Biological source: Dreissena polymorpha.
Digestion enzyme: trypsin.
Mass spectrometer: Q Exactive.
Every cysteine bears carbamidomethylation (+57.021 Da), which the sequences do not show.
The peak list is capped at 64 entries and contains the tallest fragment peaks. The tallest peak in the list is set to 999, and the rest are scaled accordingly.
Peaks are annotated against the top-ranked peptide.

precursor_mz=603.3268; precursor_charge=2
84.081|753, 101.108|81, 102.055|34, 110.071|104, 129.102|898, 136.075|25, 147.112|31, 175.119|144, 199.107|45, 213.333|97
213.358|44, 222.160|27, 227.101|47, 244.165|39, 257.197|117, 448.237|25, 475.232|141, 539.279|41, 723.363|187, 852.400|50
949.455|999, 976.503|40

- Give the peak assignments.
    84.081 K-NH3 immonium
  101.108 a1
  102.055 E immonium
  175.119 y1
  199.107 int(PE-CO)
  227.101 int(PE)
  257.197 b2
  448.237 y4
  475.232 y8++
  539.279 y9++
  723.363 y6
  852.400 y7
  949.455 y8

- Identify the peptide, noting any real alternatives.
  KKPEFQAAMR (confidence 99%)

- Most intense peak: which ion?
  m/z 949.455 is labelled y8, which refers to the last 8 residues (PEFQAAMR), charge 1+.

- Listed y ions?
  y1, y4, y6, y7, y8 and y9.

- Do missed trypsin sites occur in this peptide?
  1 missed, following K1.